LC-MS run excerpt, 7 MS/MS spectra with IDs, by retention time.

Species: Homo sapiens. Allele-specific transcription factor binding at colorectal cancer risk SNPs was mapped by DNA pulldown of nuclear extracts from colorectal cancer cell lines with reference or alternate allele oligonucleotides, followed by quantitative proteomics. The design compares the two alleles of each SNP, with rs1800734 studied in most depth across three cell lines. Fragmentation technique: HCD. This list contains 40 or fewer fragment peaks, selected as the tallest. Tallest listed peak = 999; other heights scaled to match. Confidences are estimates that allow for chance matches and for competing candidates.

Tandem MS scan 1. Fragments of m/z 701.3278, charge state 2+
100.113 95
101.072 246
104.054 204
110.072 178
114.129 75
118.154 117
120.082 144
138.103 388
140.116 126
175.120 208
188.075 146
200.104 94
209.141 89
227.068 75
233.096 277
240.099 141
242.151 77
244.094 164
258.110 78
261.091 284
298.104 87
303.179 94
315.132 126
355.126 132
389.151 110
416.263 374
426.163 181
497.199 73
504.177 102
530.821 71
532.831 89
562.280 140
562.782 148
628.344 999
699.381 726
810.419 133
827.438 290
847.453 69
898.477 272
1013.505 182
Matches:
- MEQDAQAPDLQR	99%
Modified residues: none; Order not fixed by the main ion series: M1-E2, P8-D9
Peak annotations:
* 101.07 = imm(Q)
* 104.05 = imm(M)
* 175.12 = y1
* 200.10 = internal AQ
* 233.10 = a2
* 240.10 = internal EQ-H2O
* 242.15 = internal LQ
* 244.09 = internal QD
* 258.11 = internal EQ
* 261.09 = b2
* 303.18 = y2
* 315.13 = internal QDA
* 389.15 = b3
* 416.26 = y3
* 504.18 = b4
* 562.28 = y10-H2O^2
* 562.78 = y10-H2O^2 13C
* 628.34 = y5
* 699.38 = y6
* 810.42 = y7-NH3
* 827.44 = y7
* 898.48 = y8
* 1013.51 = y9

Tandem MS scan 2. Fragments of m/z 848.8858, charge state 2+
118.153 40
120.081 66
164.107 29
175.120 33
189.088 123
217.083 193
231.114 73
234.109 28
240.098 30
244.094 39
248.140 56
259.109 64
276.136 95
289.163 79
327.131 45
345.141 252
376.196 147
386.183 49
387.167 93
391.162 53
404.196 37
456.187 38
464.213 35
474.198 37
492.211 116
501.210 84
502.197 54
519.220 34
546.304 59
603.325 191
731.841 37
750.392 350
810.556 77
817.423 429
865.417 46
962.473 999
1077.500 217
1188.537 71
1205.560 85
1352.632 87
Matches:
- SEQFQDPDFGGLSGGR	99%
Modified residues: none; Order not fixed by the main ion series: S1-E2, G11-L12
Peak annotations:
* 120.08 = imm(F)
* 175.12 = y1
* 189.09 = a2
* 217.08 = b2
* 244.09 = internal QD
* 248.14 = internal QF-CO
* 276.14 = internal QF
* 289.16 = y3
* 327.13 = b3-H2O
* 345.14 = b3
* 376.20 = y4
* 391.16 = internal FQD
* 404.20 = internal QFQ
* 464.21 = a4
* 474.20 = b4-H2O
* 492.21 = b4
* 519.22 = internal QFQD
* 546.30 = y6
* 603.33 = y7
* 731.84 = y14-H2O^2
* 750.39 = y8
* 865.42 = y9
* 962.47 = y10
* 1077.50 = y11
* 1188.54 = y12-NH3
* 1205.56 = y12
* 1352.63 = y13

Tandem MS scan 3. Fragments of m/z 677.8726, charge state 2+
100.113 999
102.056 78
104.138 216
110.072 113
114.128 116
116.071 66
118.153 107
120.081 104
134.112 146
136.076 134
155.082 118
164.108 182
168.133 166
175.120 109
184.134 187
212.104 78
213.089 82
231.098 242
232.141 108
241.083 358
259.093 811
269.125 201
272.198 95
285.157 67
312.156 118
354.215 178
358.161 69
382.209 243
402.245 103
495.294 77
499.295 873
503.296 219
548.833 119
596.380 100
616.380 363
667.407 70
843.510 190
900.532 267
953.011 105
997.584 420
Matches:
- EEVPGGGIITGIGR	99%
Modified residues: none; Order not fixed by the main ion series: G6-I8, G11-I12
Peak annotations:
* 102.06 = a1
* 155.08 = internal PG
* 175.12 = y1
* 212.10 = internal PGG
* 231.10 = a2
* 232.14 = y2
* 241.08 = b2-H2O
* 259.09 = b2
* 269.13 = internal PGGG
* 285.16 = internal GGGI
* 358.16 = b3
* 382.21 = internal PGGGI
* 402.25 = y4
* 495.29 = internal PGGGII
* 499.30 = y11^2
* 503.30 = y5
* 548.83 = y12^2
* 616.38 = y6
* 843.51 = y9
* 900.53 = y10
* 997.58 = y11

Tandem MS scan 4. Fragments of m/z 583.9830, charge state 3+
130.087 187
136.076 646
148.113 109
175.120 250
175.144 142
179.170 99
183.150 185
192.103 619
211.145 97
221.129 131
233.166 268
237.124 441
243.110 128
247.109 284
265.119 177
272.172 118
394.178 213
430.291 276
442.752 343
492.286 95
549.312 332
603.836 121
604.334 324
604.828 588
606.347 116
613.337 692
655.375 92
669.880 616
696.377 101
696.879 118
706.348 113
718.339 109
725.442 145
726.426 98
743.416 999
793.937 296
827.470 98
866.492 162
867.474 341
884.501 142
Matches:
- YTFIQNVPLEDRVR	99%
Modified residues: none; Order not fixed by the main ion series: P8-D11, R12-V13
Peak annotations:
* 136.08 = imm(Y)
* 175.12 = y1
* 183.15 = internal PL-CO
* 211.15 = internal PL
* 237.12 = a2
* 243.11 = internal QN
* 247.11 = b2-H2O
* 265.12 = b2
* 394.18 = b3-H2O
* 430.29 = y3
* 442.75 = y7^2
* 492.29 = y8^2
* 549.31 = y9^2
* 604.33 = y10-H2O^2
* 604.83 = y10-NH3^2
* 613.34 = y10^2
* 669.88 = y11^2
* 743.42 = y12^2
* 793.94 = y13^2
* 866.49 = y7-H2O
* 867.47 = y7-NH3
* 884.50 = y7

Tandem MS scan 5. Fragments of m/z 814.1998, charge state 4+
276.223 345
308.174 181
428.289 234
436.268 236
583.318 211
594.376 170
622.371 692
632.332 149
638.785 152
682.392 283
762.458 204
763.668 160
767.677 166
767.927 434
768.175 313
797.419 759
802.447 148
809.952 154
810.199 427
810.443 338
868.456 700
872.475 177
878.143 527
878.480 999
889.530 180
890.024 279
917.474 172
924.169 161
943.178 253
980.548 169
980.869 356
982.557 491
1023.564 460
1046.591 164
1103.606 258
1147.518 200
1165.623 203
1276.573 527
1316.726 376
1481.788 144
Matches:
- SVKLGHPDTLNQGEFKELVRKDLQNFLK	90%
Modified residues: none; Order not fixed by the main ion series: S1-V2, G5-H6, P7-L10, G13-E14, F15-D22, L23-K28
Peak annotations:
* 308.17 = internal LGH
* 428.29 = b4
* 436.27 = internal KLGH
* 594.38 = a6
* 622.37 = b6
* 632.33 = y5-NH3
* 762.46 = y6
* 767.68 = y26^4
* 767.93 = y26^4 13C
* 768.18 = y26^4 13C2
* 809.95 = prec-NH3^4
* 810.20 = prec-NH3^4 13C
* 810.44 = prec-NH3^4 13C2
* 878.14 = y22^3
* 878.48 = y22^3 13C
* 889.53 = y14^2
* 890.02 = y14^2 13C
* 917.47 = b9-H2O
* 980.55 = y25^3
* 982.56 = y16^2
* 1046.59 = y17^2
* 1103.61 = y18^2
* 1316.73 = y22^2

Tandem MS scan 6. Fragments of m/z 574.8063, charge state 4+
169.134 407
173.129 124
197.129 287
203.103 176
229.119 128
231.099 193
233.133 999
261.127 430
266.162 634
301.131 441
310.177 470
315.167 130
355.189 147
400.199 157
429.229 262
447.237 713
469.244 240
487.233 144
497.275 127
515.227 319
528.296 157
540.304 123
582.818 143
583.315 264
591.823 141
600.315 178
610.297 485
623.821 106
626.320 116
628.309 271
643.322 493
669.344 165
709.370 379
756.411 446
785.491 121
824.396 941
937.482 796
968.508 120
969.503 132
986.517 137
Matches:
- M(+15.99)LTELEKALNSIIDVYHKY	99%
Modified residues: oxidation on M1; Order not fixed by the main ion series: M1-L2, T3-L9, N10-S11, K18-Y19
Peak annotations:
* 197.13 = b2-CH4SO
* 203.10 = internal TE-CO
* 229.12 = internal ID
* 231.10 = internal TE
* 233.13 = a2
* 261.13 = b2
* 266.16 = internal HK
* 301.13 = internal YH
* 310.18 = y2
* 315.17 = internal LNS
* 355.19 = y5^2
* 400.20 = internal VYH
* 429.23 = y3-H2O
* 447.24 = y3
* 469.24 = y7^2
* 515.23 = internal DVYH
* 528.30 = internal VYHK
* 540.30 = b5-CH4SO
* 610.30 = y4
* 623.82 = b11^2
* 626.32 = y10^2
* 669.34 = b6-CH4SO
* 709.37 = y5
* 824.40 = y6
* 937.48 = y7

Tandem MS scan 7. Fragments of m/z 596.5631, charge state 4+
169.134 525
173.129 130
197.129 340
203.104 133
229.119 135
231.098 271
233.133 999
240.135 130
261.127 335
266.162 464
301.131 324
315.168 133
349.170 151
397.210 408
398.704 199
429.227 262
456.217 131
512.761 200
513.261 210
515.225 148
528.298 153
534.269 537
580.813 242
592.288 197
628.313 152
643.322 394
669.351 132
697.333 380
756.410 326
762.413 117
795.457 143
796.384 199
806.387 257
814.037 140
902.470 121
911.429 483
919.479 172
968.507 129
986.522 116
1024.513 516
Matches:
- M(+15.99)LTELEKALNSIIDVYHKYS	90%
Modified residues: oxidation on M1; Order not fixed by the main ion series: M1-L2, T3-I12, K18-S20
Peak annotations:
* 197.13 = b2-CH4SO
* 203.10 = internal TE-CO
* 229.12 = internal ID
* 231.10 = internal TE
* 233.13 = a2
* 261.13 = b2
* 266.16 = internal HK
* 301.13 = internal YH
* 315.17 = internal LNS
* 349.17 = y5^2
* 397.21 = y3
* 398.70 = y6^2
* 429.23 = internal YHK
* 456.22 = y7^2
* 512.76 = y8^2
* 513.26 = y8^2 13C
* 515.23 = internal DVYH
* 528.30 = internal VYHK
* 534.27 = y4
* 592.29 = internal YHKY
* 669.35 = b6-CH4SO
* 697.33 = y5
* 911.43 = y7
* 1024.51 = y8